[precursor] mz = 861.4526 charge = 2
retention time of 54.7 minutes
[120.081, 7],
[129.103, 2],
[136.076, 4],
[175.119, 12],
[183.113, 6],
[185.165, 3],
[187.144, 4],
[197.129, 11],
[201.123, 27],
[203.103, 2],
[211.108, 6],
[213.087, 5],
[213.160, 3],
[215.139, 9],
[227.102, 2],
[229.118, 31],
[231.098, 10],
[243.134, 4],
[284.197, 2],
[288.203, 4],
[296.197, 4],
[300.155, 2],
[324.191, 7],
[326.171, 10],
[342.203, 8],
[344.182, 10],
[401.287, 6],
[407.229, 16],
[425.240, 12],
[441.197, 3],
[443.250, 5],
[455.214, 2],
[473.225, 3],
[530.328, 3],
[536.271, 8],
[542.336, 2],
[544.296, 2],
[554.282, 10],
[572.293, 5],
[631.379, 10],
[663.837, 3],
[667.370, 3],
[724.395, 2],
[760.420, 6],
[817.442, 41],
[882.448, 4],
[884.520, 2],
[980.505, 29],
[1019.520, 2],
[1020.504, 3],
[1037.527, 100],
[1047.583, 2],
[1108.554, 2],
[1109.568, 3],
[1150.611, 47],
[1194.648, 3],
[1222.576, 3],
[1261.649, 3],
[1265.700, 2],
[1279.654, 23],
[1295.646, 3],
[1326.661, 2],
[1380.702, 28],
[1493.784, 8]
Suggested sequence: EVLTELGYGETEILR
Confidence in the match: almost certain, 99%
Error: +1.3 ppm | Cleavages seen: 13 of 14 | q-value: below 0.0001 | Protein match: Formyl-CoA transferase (FRAAL0382, Q0RTP0) | Protein positions: 391-405 | Residues the ladder does not order: E1-V2
Identified fragments: 175.119 is y1 | 288.203 is y2 | 401.287 is y3 | 530.328 is y4 | 631.379 is y5 | 760.420 is y6 | 817.442 is y7 | 980.505 is y8 | 1037.527 is y9 | 1150.611 is y10 | 1279.654 is y11 | 1380.702 is y12 | 1493.784 is y13 | 229.118 is b2 | 342.203 is b3 | 443.250 is b4 | 572.293 is b5 | 1019.520 is y9-18 | 1020.504 is y9-17 | 1261.649 is y11-18 | 211.108 is b2-18 | 324.191 is b3-18 | 425.240 is b4-18 | 554.282 is b5-18 | 667.370 is b6-18 | 201.123 is a2 | 544.296 is a5 | 185.165 is VL-28 internal | 187.144 is LT-28 internal | 197.129 is LT-18 internal | 203.103 is TE-28 internal | 213.087 is TE-18 internal | 213.160 is VL internal | 215.139 is LT internal | 231.098 is TE internal | 243.134 is EL internal | 300.155 is ELG internal | 326.171 is LTE-18 internal | 344.182 is LTE internal | 473.225 is ETEI internal | 136.076 is imm Y

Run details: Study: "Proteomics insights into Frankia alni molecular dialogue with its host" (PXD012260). Sample origin: Frankia alni ACN14a. Sample conditions: strain: ACN14a. Enzyme used for proteolysis: trypsin. Data were collected on Q Exactive.